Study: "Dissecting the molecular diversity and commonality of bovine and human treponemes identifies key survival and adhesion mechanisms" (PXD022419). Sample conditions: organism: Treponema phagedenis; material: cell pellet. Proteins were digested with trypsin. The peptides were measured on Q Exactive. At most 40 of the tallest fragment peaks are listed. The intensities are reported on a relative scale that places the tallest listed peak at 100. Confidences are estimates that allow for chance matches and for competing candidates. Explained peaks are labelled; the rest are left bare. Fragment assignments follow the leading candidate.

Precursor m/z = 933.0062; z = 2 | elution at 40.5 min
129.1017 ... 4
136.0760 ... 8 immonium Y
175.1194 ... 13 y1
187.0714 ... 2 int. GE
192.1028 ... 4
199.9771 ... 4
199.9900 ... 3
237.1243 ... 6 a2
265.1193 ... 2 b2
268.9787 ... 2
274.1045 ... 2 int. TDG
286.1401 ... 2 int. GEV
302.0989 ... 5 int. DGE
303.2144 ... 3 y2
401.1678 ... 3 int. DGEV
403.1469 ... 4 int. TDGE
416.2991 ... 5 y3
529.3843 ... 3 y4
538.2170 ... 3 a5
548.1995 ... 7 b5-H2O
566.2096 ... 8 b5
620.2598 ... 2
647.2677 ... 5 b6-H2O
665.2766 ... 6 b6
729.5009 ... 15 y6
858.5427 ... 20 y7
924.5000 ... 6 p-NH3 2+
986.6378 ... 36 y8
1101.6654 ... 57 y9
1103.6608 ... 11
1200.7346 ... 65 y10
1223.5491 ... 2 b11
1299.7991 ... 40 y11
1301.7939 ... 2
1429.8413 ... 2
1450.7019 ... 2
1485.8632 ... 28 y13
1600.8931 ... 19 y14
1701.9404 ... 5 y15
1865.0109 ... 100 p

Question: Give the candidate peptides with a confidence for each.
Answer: YTDGEVVDKESLILKR (very high, 99%)

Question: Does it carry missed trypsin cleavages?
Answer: It contains 2, located after K9 and K15.

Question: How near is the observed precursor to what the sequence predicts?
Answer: m/z calculated: 933.0044. Resulting error: +2.0 ppm.

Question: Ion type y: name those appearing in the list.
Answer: y1, y2, y3, y4, y6, y7, y8, y9, y10, y11, y13, y14 and y15.

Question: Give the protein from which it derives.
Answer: Large ribosomal subunit protein uL15 (rplO, A0A0B7GXM8, Treponema phagedenis), residues 87 to 102.